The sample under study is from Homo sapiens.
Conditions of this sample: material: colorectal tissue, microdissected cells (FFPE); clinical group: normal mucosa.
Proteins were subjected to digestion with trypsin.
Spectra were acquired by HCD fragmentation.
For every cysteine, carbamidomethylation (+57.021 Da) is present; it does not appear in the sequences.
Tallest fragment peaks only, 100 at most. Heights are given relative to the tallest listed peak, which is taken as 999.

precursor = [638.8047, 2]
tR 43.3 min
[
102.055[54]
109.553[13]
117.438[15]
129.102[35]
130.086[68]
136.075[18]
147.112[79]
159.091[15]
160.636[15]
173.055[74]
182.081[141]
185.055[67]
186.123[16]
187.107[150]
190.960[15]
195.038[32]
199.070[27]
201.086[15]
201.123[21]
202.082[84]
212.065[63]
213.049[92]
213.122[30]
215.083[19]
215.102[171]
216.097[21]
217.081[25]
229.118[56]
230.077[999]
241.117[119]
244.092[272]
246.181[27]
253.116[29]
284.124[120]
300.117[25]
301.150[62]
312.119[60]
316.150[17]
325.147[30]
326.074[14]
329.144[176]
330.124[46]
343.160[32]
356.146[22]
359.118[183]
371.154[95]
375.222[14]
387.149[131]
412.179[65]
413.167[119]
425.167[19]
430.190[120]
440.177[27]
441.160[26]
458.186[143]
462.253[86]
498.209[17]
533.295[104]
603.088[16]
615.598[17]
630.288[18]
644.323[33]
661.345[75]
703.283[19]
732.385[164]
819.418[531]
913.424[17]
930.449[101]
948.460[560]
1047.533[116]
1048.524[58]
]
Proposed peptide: DNVESAQASEVK [firm, 99%]
Mods: none | Share of listed intensity explained: 65% | Bonds covered: 10 of 11 | Protein match: Cadherin-17 (CDH17, Q12864) | Protein positions: 817-828 | Observed mass: 1275.595 Da | Order taken from the database: D1-N2
Peak annotations:
102.055  E immonium
129.102  y(1)-H2O+
130.086  y(1)-NH3+
147.112  y(1)+
199.070  internal ES-H2O
201.123  internal VE-CO
202.082  a(2)+
212.065  b(2)-H2O+
213.049  b(2)-NH3+
217.081  internal ES
229.118  internal VE
230.077  b(2)+
246.181  y(2)+
301.150  a(3)+
312.119  b(3)-NH3+
316.150  internal VES
325.147  internal NVE-H2O
329.144  b(3)+
343.160  internal NVE
375.222  y(3)+
430.190  a(4)+
440.177  b(4)-H2O+
441.160  b(4)-NH3+
458.186  b(4)+
462.253  y(4)+
533.295  y(5)+
630.288  p-NH3++
644.323  y(6)-NH3+
661.345  y(6)+
732.385  y(7)+
819.418  y(8)+
930.449  y(9)-H2O+
948.460  y(9)+
1047.533  y(10)+